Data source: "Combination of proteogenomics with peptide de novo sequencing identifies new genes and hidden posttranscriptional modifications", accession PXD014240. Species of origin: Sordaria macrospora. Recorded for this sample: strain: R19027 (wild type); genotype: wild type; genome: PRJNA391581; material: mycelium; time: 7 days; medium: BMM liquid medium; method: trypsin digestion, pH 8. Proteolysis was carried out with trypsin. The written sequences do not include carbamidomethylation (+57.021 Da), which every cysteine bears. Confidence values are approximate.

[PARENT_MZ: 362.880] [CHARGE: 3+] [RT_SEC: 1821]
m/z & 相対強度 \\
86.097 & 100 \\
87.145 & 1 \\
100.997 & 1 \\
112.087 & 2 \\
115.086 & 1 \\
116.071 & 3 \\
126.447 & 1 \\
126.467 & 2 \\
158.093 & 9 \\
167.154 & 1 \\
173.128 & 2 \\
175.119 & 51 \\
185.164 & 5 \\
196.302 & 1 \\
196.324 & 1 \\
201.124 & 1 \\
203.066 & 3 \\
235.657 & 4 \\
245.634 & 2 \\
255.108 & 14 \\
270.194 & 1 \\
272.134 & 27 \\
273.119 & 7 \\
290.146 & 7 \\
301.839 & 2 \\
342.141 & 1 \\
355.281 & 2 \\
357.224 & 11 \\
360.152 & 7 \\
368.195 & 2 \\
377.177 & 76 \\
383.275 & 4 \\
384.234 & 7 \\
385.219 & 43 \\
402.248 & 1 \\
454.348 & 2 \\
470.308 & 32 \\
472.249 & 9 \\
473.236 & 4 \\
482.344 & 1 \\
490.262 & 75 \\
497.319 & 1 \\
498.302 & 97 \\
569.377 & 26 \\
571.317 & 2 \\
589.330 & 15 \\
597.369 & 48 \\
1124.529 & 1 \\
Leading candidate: DRIIVLSDR
Certainty: near certain
Competing matches: none in contention
Formula: C46H83N15O15
Matched intensity: 94%
Protein: Glutamate synthase [NADH] (SMACR_02431, A0A8S8ZNE8)
Protein positions: 678-686
Protein's organism: Sordaria macrospora
Precursor neutral mass: 1085.618 Da
Annotation: 86.097 [imm(L/I)], 112.087 [imm(R-NH3)], 158.093 [y1-NH3], 173.128 [int LS-CO], 175.119 [y1], 201.124 [int LS], 203.066 [int SD], 245.634 [y4++], 255.108 [b2-NH3], 270.194 [int RI], 272.134 [b2], 273.119 [y2-NH3], 290.146 [y2], 357.224 [a3], 360.152 [y3-NH3], 368.195 [b3-NH3], 377.177 [y3], 383.275 [int RII], 385.219 [b3], 470.308 [a4], 472.249 [y4-H2O], 473.236 [y4-NH3], 482.344 [int RIIV], 490.262 [y4], 498.302 [b4], 569.377 [a5], 571.317 [y5-H2O], 589.330 [y5], 597.369 [b5]